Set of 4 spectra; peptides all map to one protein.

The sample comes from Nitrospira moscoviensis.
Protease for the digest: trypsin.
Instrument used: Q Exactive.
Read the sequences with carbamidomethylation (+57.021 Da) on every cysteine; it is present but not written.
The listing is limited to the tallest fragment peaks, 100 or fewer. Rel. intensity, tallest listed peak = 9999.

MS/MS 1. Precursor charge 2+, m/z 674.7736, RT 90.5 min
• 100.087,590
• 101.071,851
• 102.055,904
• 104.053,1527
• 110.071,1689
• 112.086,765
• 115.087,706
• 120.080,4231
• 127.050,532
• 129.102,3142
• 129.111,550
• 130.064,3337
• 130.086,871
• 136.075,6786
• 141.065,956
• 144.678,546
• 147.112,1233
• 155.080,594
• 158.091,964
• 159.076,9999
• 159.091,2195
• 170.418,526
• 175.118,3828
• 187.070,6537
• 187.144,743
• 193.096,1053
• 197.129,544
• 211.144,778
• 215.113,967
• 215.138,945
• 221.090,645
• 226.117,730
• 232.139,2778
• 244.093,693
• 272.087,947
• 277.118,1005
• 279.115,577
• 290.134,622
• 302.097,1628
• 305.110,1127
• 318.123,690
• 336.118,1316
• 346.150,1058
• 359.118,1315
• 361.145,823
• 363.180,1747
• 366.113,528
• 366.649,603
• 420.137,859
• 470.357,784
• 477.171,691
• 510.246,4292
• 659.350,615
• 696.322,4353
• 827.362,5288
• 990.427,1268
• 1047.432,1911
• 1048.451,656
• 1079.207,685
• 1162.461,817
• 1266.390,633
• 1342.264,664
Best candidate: DADGYMWFMGR [confident]
Fragment ions: immonium M at 104.05, immonium R-NH3 at 112.09, immonium F at 120.08, immonium Y at 136.08, y1-NH3 at 158.09, a2 at 159.08, immonium W at 159.09, y1 at 175.12, b2 at 187.07, int GY-CO at 193.10, y2-NH3 at 215.11, int GY at 221.09, y2 at 232.14, int ADG at 244.09, int FM at 279.12, b3 at 302.10, int MW at 318.12, int DGY at 336.12, y3-NH3 at 346.15, b4 at 359.12, y3 at 363.18, y4 at 510.25, y5 at 696.32, y6 at 827.36, y7 at 990.43

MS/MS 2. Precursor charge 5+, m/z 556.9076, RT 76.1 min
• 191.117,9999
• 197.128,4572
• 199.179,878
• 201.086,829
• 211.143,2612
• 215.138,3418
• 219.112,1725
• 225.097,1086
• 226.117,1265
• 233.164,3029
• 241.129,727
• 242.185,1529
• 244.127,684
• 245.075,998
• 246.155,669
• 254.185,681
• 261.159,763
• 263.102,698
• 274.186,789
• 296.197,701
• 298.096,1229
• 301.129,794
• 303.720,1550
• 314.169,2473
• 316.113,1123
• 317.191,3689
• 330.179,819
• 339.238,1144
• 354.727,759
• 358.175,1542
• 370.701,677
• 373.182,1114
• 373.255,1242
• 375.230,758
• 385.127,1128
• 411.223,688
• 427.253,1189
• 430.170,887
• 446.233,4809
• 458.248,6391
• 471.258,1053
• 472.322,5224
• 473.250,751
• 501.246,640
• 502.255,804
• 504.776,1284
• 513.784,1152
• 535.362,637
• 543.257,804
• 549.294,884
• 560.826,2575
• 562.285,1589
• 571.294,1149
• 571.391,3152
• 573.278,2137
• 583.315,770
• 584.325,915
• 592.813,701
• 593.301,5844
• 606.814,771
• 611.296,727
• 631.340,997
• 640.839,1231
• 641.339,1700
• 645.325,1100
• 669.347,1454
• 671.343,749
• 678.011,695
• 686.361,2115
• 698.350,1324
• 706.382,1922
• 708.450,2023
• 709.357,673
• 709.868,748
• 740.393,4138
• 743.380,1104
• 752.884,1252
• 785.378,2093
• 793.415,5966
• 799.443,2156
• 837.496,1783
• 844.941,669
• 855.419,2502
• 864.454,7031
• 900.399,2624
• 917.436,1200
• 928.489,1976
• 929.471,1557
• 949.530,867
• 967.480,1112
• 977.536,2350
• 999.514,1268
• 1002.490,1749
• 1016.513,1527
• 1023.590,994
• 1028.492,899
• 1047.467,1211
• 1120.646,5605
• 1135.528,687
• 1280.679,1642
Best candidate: TIPLKPVVDEALSHCPSVEHVVVVR [confident]
Fragment ions: b2-H2O at 197.13, b2 at 215.14, y2 at 274.19, int PVV at 296.20, int VVD at 314.17, int DEA at 316.11, int PLK at 339.24, y6^2+ at 354.73, y3 at 373.26, int SHC at 385.13, int PVVD at 411.22, y4 at 472.32, y12^3+ at 473.25, y13^3+ at 502.26, b5-H2O at 535.36, y10^2+ at 560.83, y5 at 571.39, int PVVDEA at 611.30, y11^2+ at 640.84, y11^2+ isotope at 641.34, y18^3+ at 678.01, y6 at 708.45, y20^3+ at 743.38, y13^2+ at 752.88, y7 at 837.50, y15^2+ at 844.94, y18^2+ at 1016.51, y9 at 1023.59, y10 at 1120.65, y11 at 1280.68
Probable second peptide in the scan: AFDTRPVESDKLASLFEAAR/4 at m/z 556.54, with b2 at 219.11, y2 at 246.16, y3 at 317.19, y4 at 446.23, y5 at 593.30, y6 at 706.38, y7 at 793.42, y8 at 864.45, y9 at 977.54

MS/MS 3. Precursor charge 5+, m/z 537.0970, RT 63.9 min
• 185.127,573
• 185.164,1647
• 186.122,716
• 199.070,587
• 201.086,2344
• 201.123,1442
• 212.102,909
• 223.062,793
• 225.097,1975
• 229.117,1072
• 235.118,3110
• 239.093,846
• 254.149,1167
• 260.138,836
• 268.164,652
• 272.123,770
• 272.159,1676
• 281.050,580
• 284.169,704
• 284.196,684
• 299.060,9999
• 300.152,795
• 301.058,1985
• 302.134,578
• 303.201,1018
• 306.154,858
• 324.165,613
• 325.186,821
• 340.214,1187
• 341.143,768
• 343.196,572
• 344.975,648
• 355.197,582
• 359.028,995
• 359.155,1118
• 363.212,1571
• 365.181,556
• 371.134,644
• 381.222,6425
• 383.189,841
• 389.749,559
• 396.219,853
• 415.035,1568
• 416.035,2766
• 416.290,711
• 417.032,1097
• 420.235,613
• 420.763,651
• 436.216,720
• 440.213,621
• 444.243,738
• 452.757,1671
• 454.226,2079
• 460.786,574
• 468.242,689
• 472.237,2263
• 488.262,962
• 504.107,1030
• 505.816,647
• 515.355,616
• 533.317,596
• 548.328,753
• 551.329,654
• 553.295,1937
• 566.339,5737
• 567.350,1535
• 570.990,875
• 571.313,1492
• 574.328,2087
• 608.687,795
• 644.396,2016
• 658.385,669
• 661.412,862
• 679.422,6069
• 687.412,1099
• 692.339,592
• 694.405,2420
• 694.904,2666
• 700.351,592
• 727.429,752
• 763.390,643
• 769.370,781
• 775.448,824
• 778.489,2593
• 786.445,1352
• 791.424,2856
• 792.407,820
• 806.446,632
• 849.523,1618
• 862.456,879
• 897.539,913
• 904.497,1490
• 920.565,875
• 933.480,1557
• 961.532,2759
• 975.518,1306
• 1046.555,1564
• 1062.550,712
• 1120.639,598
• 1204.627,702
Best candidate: LGTAEVESALVSHPAVAEAAVIGKPHK [confident]
Fragment ions: b3-H2O at 254.15, int PAV at 268.16, int AEA at 272.12, b3 at 272.16, y2 at 284.17, int ALV at 284.20, int AEV at 300.15, int TAE at 302.13, int HPA at 306.15, int VSH at 324.17, b4-H2O at 325.19, y6^2+ at 340.21, b4 at 343.20, int GTAE at 359.16, y3-H2O at 363.21, y3 at 381.22, y7^2+ at 389.75, int GKPH at 420.24, a5 at 444.24, b5-H2O at 454.23, y9^2+ at 460.79, int PAVAE at 468.24, b5 at 472.24, b6-H2O at 553.30, y5 at 566.34, y17^3+ at 570.99, y18^3+ at 608.69, y6 at 679.42, y14^2+ at 694.41, y14^2+ isotope at 694.90, b7 at 700.35, b8-H2O at 769.37, y7 at 778.49, y16^2+ at 806.45, y8 at 849.52, y9 at 920.57, y11 at 1120.64

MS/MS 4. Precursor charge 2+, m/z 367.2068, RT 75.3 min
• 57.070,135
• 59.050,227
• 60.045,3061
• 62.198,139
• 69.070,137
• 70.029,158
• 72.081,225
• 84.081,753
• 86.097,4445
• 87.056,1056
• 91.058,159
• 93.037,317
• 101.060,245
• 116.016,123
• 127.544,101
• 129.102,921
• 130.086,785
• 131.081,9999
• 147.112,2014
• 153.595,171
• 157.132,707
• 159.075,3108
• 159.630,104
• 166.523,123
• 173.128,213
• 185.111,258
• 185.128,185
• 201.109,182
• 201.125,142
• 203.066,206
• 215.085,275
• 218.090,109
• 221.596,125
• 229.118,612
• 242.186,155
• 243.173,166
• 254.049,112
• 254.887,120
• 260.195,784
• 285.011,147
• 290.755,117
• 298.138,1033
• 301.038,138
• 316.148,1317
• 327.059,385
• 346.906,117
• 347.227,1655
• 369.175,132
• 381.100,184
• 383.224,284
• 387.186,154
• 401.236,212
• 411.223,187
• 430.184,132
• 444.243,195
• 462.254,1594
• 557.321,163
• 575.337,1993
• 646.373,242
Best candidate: TVGESIK [fairly confident]
Fragment ions: immonium S at 60.05, immonium V at 72.08, immonium K-NH3 at 84.08, immonium L/I at 86.10, y1-H2O at 129.10, y1-NH3 at 130.09, y1 at 147.11, a2 at 173.13, b2 at 201.13, y2-H2O at 242.19, y2 at 260.20, y3 at 347.23, b4-H2O at 369.18, b4 at 387.19

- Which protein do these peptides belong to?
  Acetate--CoA ligase (acsA, A0A0K2GF43).

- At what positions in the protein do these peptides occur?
  TIPLKPVVDEALSHCPSVEHVVVVR (197-221), DADGYMWFMGR (502-512), LGTAEVESALVSHPAVAEAAVIGKPHK (524-550), TVGESIK (551-557).

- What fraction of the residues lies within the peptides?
  Covered residues: 70/629 (11%).